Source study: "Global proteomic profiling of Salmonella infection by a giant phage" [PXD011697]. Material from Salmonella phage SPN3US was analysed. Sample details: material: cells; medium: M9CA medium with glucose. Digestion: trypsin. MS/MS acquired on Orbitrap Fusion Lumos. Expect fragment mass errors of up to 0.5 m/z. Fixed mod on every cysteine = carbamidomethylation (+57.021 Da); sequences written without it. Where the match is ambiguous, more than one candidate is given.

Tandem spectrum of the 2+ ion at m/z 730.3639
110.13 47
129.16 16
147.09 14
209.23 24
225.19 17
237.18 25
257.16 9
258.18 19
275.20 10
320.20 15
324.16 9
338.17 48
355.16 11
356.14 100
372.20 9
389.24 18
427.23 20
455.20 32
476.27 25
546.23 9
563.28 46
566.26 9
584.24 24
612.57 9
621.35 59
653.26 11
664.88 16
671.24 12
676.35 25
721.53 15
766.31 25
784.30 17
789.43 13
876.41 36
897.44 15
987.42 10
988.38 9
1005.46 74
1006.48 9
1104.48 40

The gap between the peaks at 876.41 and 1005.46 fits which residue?
A gap of 129.05 fits glutamate (E), residue mass 129.04.

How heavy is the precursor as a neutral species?
The calculation (m/z − 1.00728) × 2 returns 1458.713 Da.

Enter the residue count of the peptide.
13 amino acid residues.

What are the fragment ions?
147.09: y_1
275.20: y_2
389.24: y_3
476.27: y_4
563.28: y_5
676.35: y_6
789.43: y_7
876.41: y_8
1005.46: y_9
1104.48: y_10
621.35: y_11²⁺
664.88: y_12²⁺
356.14: b_3
455.20: b_4
584.24: b_5
671.24: b_6
784.30: b_7
897.44: b_8
129.16: y_1-H2O
257.16: y_2-H2O
258.18: y_2-NH3
372.20: y_3-NH3
546.23: y_5-NH3
987.42: y_9-H2O
338.17: b_3-H2O
566.26: b_5-H2O
653.26: b_6-H2O
766.31: b_7-H2O
427.23: a_4
721.53: precursor-H2O²⁺
110.13: immonium H
1006.48: y_9 isotope

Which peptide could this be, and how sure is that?
MSHVESLLSSNQK
Est. probability: 99%
Runners-up: none

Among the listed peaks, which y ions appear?
y1, y2, y3, y4, y5, y6, y7, y8, y9, y10, y11 and y12.

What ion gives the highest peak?
m/z 356.14 corresponds to b_3, i.e. the first 3 residues (MSH), charge 1+.